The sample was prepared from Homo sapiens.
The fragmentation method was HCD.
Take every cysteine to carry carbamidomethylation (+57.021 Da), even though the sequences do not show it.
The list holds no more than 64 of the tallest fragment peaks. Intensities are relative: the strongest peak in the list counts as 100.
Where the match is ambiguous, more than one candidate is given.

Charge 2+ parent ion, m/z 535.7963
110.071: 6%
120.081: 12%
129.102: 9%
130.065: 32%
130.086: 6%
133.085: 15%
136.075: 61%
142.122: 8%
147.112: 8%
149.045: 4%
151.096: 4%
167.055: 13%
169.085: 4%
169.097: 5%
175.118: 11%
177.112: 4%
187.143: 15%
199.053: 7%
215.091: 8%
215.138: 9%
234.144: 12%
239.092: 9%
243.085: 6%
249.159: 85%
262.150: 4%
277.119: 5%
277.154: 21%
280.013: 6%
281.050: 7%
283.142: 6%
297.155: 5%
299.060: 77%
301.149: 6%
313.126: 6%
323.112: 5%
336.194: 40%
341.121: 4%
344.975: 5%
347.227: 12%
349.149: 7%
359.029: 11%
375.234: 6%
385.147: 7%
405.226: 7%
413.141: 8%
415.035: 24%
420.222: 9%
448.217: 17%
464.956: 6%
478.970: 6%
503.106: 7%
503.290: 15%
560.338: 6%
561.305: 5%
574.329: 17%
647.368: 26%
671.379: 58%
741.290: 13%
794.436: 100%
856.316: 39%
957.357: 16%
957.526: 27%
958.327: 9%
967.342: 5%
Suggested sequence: IYFSNVISK (confidence 0.99)
Modifications: none
Mass error: -2.6 ppm
Matched intensity: 39%
Observed mass: 1069.578 Da
Fragment ions: imm F = 120.08, y(1)-H2O = 129.10, y(1)-NH3 = 130.09, imm Y = 136.08, y(1) = 147.11, y(4)-NH3++ = 215.14, y(2) = 234.14, a(2) = 249.16, b(2) = 277.15, int. SNV = 301.15, y(3) = 347.23, int. FSN = 349.15, int. FSNV = 448.22, y(5) = 560.34, y(6) = 647.37, y(7) = 794.44